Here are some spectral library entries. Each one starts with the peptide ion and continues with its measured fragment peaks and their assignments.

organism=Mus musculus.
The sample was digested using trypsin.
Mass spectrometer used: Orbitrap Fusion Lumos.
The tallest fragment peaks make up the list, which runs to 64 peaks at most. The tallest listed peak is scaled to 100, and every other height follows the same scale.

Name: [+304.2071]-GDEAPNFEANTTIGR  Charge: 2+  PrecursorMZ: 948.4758
m/z: 112.087 | I: 4 "immonium R-NH3"
m/z: 158.092 | I: 5 "y1-NH3"
m/z: 175.118 | I: 20 "y1"
m/z: 212.102 | I: 8 "internal-PN"
m/z: 215.113 | I: 7 "y2-NH3"
m/z: 230.170 | I: 20
m/z: 232.140 | I: 14 "y2"
m/z: 233.180 | I: 11
m/z: 305.214 | I: 9 "tag ion"
m/z: 331.177 | I: 4
m/z: 345.225 | I: 10 "y3"
m/z: 349.240 | I: 8
m/z: 359.171 | I: 8 "internal-PNF"
m/z: 362.235 | I: 9 "b1"
m/z: 446.272 | I: 11 "y4"
m/z: 471.186 | I: 4
m/z: 477.263 | I: 52 "b2"
m/z: 488.214 | I: 15 "internal-PNFE"
m/z: 518.257 | I: 6
m/z: 547.320 | I: 15 "y5"
m/z: 559.251 | I: 13 "internal-PNFEA"
m/z: 578.310 | I: 15 "a3"
m/z: 606.305 | I: 53 "b3"
m/z: 644.337 | I: 12 "y6-NH3"
m/z: 649.348 | I: 18 "a4"
m/z: 661.363 | I: 11 "y6"
m/z: 673.295 | I: 7 "internal-PNFEAN"
m/z: 676.339 | I: 4
m/z: 677.342 | I: 86 "b4"
m/z: 732.400 | I: 60 "y7"
m/z: 774.338 | I: 4
m/z: 857.376 | I: 6
m/z: 861.442 | I: 12 "y8"
m/z: 888.438 | I: 18 "b6"
m/z: 1007.509 | I: 6 "a7"
m/z: 1008.510 | I: 16 "y9"
m/z: 1035.507 | I: 10 "b7"
m/z: 1105.528 | I: 13 "y10-NH3"
m/z: 1122.554 | I: 6 "y10"
m/z: 1164.551 | I: 22 "b8"
m/z: 1175.580 | I: 4
m/z: 1202.580 | I: 11 "y11-NH3"
m/z: 1219.609 | I: 79 "y11"
m/z: 1235.588 | I: 8 "b9"
m/z: 1290.644 | I: 61 "y12"
m/z: 1349.629 | I: 4 "b10"
m/z: 1375.662 | I: 8
m/z: 1401.677 | I: 14 "y13-H2O"
m/z: 1419.687 | I: 77 "y13"
m/z: 1517.697 | I: 6 "y14-NH3"
m/z: 1534.711 | I: 8 "y14"
m/z: 1591.737 | I: 7
m/z: 1648.756 | I: 6
m/z: 1663.777 | I: 7
m/z: 1666.775 | I: 14
m/z: 1679.781 | I: 4
m/z: 1706.790 | I: 4
m/z: 1717.784 | I: 18
m/z: 1734.804 | I: 35
m/z: 1735.806 | I: 100
m/z: 1738.819 | I: 63
m/z: 1763.810 | I: 4
m/z: 1851.914 | I: 5
m/z: 1877.933 | I: 11
Confidence: firm

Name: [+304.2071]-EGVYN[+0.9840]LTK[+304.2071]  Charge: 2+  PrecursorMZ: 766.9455
m/z: 110.071 | I: 12
m/z: 115.973 | I: 10
m/z: 142.296 | I: 12
m/z: 147.105 | I: 13
m/z: 149.201 | I: 29
m/z: 149.224 | I: 21
m/z: 149.233 | I: 11
m/z: 152.227 | I: 13
m/z: 153.895 | I: 14
m/z: 156.258 | I: 13
m/z: 162.257 | I: 13
m/z: 168.520 | I: 13
m/z: 175.119 | I: 41
m/z: 181.438 | I: 14
m/z: 199.728 | I: 22
m/z: 230.170 | I: 100
m/z: 233.180 | I: 26
m/z: 291.396 | I: 15
m/z: 304.211 | I: 16
m/z: 305.214 | I: 81 "tag ion"
m/z: 316.052 | I: 15
m/z: 319.193 | I: 71
m/z: 321.209 | I: 99
m/z: 341.138 | I: 17
m/z: 360.161 | I: 17
m/z: 373.197 | I: 17
m/z: 406.261 | I: 18 "a1"
m/z: 418.128 | I: 17
m/z: 434.258 | I: 37 "b1"
m/z: 451.320 | I: 78 "y1"
m/z: 491.278 | I: 31 "b2"
m/z: 532.219 | I: 49
m/z: 548.372 | I: 20
m/z: 552.368 | I: 39 "y2"
m/z: 562.352 | I: 22 "a3"
m/z: 590.347 | I: 73 "b3"
m/z: 665.452 | I: 98 "y3"
m/z: 749.463 | I: 52
m/z: 753.413 | I: 29 "b4"
m/z: 763.472 | I: 20
m/z: 780.478 | I: 41 "y4"
m/z: 868.437 | I: 64 "b5"
m/z: 870.512 | I: 20
m/z: 943.540 | I: 25 "y5"
m/z: 982.521 | I: 19
m/z: 1065.553 | I: 26
m/z: 1083.563 | I: 19
m/z: 1100.632 | I: 20
m/z: 1361.730 | I: 26
m/z: 1372.747 | I: 25
m/z: 1376.758 | I: 51
m/z: 1378.767 | I: 64
m/z: 1519.054 | I: 21
Confidence: firm

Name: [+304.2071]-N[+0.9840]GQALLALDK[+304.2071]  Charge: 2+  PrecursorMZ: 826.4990
m/z: 110.071 | I: 8
m/z: 173.150 | I: 5
m/z: 175.119 | I: 25
m/z: 179.170 | I: 8
m/z: 230.170 | I: 52
m/z: 232.177 | I: 10
m/z: 274.138 | I: 5
m/z: 305.215 | I: 42 "tag ion"
m/z: 321.210 | I: 5
m/z: 348.257 | I: 7
m/z: 388.288 | I: 22
m/z: 404.283 | I: 6
m/z: 420.242 | I: 54 "b1"
m/z: 442.279 | I: 6
m/z: 451.321 | I: 100 "y1"
m/z: 451.353 | I: 5
m/z: 477.264 | I: 17 "b2"
m/z: 494.288 | I: 6
m/z: 566.347 | I: 42 "y2"
m/z: 576.821 | I: 6
m/z: 577.326 | I: 18 "a3"
m/z: 605.323 | I: 51 "b3"
m/z: 612.363 | I: 14
m/z: 628.344 | I: 11
m/z: 648.366 | I: 18 "a4"
m/z: 656.380 | I: 5
m/z: 668.904 | I: 8
m/z: 676.359 | I: 76 "b4"
m/z: 679.433 | I: 40 "y3"
m/z: 711.446 | I: 9
m/z: 716.360 | I: 5
m/z: 725.445 | I: 5
m/z: 750.469 | I: 59 "y4"
m/z: 761.448 | I: 16 "a5"
m/z: 777.974 | I: 6
m/z: 778.471 | I: 13
m/z: 783.777 | I: 7
m/z: 784.114 | I: 9
m/z: 789.444 | I: 100 "b5"
m/z: 794.976 | I: 13
m/z: 808.469 | I: 12
m/z: 863.554 | I: 37 "y5"
m/z: 874.533 | I: 7 "a6"
m/z: 900.447 | I: 5
m/z: 902.528 | I: 84 "b6"
m/z: 973.565 | I: 53 "b7"
m/z: 976.638 | I: 19 "y6"
m/z: 981.589 | I: 18
m/z: 1016.560 | I: 6
m/z: 1047.680 | I: 16 "y7"
m/z: 1072.615 | I: 5
m/z: 1086.650 | I: 15 "b8"
m/z: 1151.605 | I: 6
m/z: 1201.678 | I: 36 "b9"
m/z: 1232.754 | I: 14 "y9"
m/z: 1267.705 | I: 6
m/z: 1347.779 | I: 5
m/z: 1368.738 | I: 7
m/z: 1422.825 | I: 9
m/z: 1474.832 | I: 9
m/z: 1477.838 | I: 7
m/z: 1490.848 | I: 10
m/z: 1491.853 | I: 36
m/z: 1633.985 | I: 5
Confidence: firm

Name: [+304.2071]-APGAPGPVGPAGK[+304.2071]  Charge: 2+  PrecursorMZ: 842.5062
m/z: 155.081 | I: 5 "internal-PG"
m/z: 169.133 | I: 4
m/z: 226.118 | I: 4 "internal-PGA"
m/z: 230.170 | I: 14
m/z: 233.180 | I: 3
m/z: 248.194 | I: 2
m/z: 252.134 | I: 3 "internal-PGP"
m/z: 304.230 | I: 3
m/z: 305.214 | I: 18 "tag ion"
m/z: 323.207 | I: 11
m/z: 348.256 | I: 27 "a1"
m/z: 351.202 | I: 10 "internal-PGPV"
m/z: 367.229 | I: 2
m/z: 375.247 | I: 3
m/z: 376.251 | I: 100 "b1"
m/z: 380.192 | I: 4 "internal-PGAPG"
m/z: 380.229 | I: 4
m/z: 388.287 | I: 2
m/z: 408.224 | I: 6 "internal-PGPVG"
m/z: 422.239 | I: 2 "internal-PVGPA"
m/z: 451.319 | I: 10 "y1"
m/z: 479.260 | I: 2 "internal-PVGPAG"
m/z: 493.801 | I: 3 "y8 2+"
m/z: 504.290 | I: 3
m/z: 508.341 | I: 21 "y2"
m/z: 530.325 | I: 18 "b3"
m/z: 548.318 | I: 7
m/z: 558.304 | I: 2
m/z: 573.317 | I: 2
m/z: 573.367 | I: 21 "a4"
m/z: 576.314 | I: 13
m/z: 579.378 | I: 3 "y3"
m/z: 601.362 | I: 47 "b4"
m/z: 633.334 | I: 7
m/z: 676.431 | I: 37 "y4"
m/z: 732.450 | I: 2
m/z: 733.451 | I: 61 "y5"
m/z: 755.436 | I: 8 "b6"
m/z: 773.430 | I: 2
m/z: 774.456 | I: 3
m/z: 779.439 | I: 2
m/z: 801.425 | I: 2
m/z: 832.519 | I: 3 "y6"
m/z: 854.482 | I: 4
m/z: 922.512 | I: 2
m/z: 926.520 | I: 3
m/z: 928.531 | I: 10
m/z: 929.567 | I: 23 "y7"
m/z: 951.555 | I: 6 "b8"
m/z: 986.594 | I: 10 "y8"
m/z: 1008.583 | I: 3 "b9"
m/z: 1065.639 | I: 2
m/z: 1079.594 | I: 2
m/z: 1083.646 | I: 82 "y9"
m/z: 1148.628 | I: 3
m/z: 1153.640 | I: 6
m/z: 1211.701 | I: 3 "y11"
m/z: 1308.759 | I: 36 "y12"
m/z: 1380.800 | I: 2
m/z: 1522.866 | I: 2
m/z: 1523.854 | I: 5
m/z: 1524.814 | I: 3
m/z: 1525.874 | I: 2
m/z: 1528.884 | I: 12
Confidence: firm

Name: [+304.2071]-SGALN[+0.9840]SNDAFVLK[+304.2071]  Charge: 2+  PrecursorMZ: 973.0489
m/z: 120.081 | I: 9 "immonium F"
m/z: 138.055 | I: 37
m/z: 168.065 | I: 8
m/z: 175.119 | I: 10
m/z: 178.305 | I: 13
m/z: 204.086 | I: 6
m/z: 230.170 | I: 66
m/z: 233.180 | I: 16
m/z: 238.706 | I: 6
m/z: 244.093 | I: 6
m/z: 305.214 | I: 54 "tag ion"
m/z: 321.209 | I: 23
m/z: 323.225 | I: 8
m/z: 326.771 | I: 6
m/z: 342.737 | I: 7
m/z: 362.235 | I: 11
m/z: 388.288 | I: 20
m/z: 392.196 | I: 5
m/z: 392.246 | I: 27 "b1"
m/z: 418.297 | I: 8
m/z: 441.590 | I: 6
m/z: 449.267 | I: 15 "b2"
m/z: 451.320 | I: 100 "y1"
m/z: 467.268 | I: 7
m/z: 468.604 | I: 7
m/z: 475.321 | I: 15
m/z: 492.312 | I: 19 "a3"
m/z: 507.275 | I: 10
m/z: 520.305 | I: 40 "b3"
m/z: 548.374 | I: 10
m/z: 564.404 | I: 64 "y2"
m/z: 588.402 | I: 14
m/z: 623.243 | I: 6
m/z: 633.389 | I: 38 "b4"
m/z: 663.470 | I: 23 "y3"
m/z: 748.416 | I: 72 "b5"
m/z: 778.404 | I: 9
m/z: 810.540 | I: 14 "y4"
m/z: 835.448 | I: 17 "b6"
m/z: 870.400 | I: 8
m/z: 881.578 | I: 29 "y5"
m/z: 947.499 | I: 7
m/z: 949.494 | I: 9 "b7"
m/z: 962.548 | I: 22
m/z: 964.538 | I: 11 "p-NH3 2+"
m/z: 983.486 | I: 9
m/z: 996.603 | I: 8 "y6"
m/z: 1064.518 | I: 71 "b8"
m/z: 1100.495 | I: 7
m/z: 1135.552 | I: 34 "b9"
m/z: 1197.677 | I: 19 "y8"
m/z: 1254.626 | I: 19 "a10"
m/z: 1282.623 | I: 47 "b10"
m/z: 1312.714 | I: 7 "y9"
m/z: 1353.678 | I: 7
m/z: 1358.615 | I: 6
m/z: 1364.670 | I: 8 "b11-NH3"
m/z: 1381.688 | I: 26 "b11"
m/z: 1494.768 | I: 10 "b12"
m/z: 1553.834 | I: 7
m/z: 1769.946 | I: 8
m/z: 1773.928 | I: 8
m/z: 1783.946 | I: 12
m/z: 1785.916 | I: 24
Confidence: firm

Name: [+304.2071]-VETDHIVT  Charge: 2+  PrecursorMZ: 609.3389
m/z: 110.071 | I: 48 "immonium H"
m/z: 185.164 | I: 3 "internal-IV-CO"
m/z: 213.159 | I: 2 "internal-IV"
m/z: 223.155 | I: 2 "internal-HI-CO"
m/z: 225.098 | I: 2
m/z: 230.170 | I: 2
m/z: 236.066 | I: 2
m/z: 251.150 | I: 1 "internal-HI"
m/z: 305.214 | I: 2 "tag ion"
m/z: 354.140 | I: 1 "internal-TDH"
m/z: 376.287 | I: 1 "a1"
m/z: 404.282 | I: 5 "b1"
m/z: 451.319 | I: 3
m/z: 533.325 | I: 6 "b2"
m/z: 634.373 | I: 5 "b3"
m/z: 651.399 | I: 3
m/z: 677.415 | I: 1
m/z: 731.389 | I: 1 "b4-H2O"
m/z: 748.397 | I: 2
m/z: 749.400 | I: 100 "b4"
m/z: 840.453 | I: 3
m/z: 858.464 | I: 34 "a5"
m/z: 868.448 | I: 6 "b5-H2O"
m/z: 886.458 | I: 77 "b5"
m/z: 971.548 | I: 4 "a6"
m/z: 999.544 | I: 6 "b6"
m/z: 1057.576 | I: 2
m/z: 1098.611 | I: 1 "b7"
Confidence: firm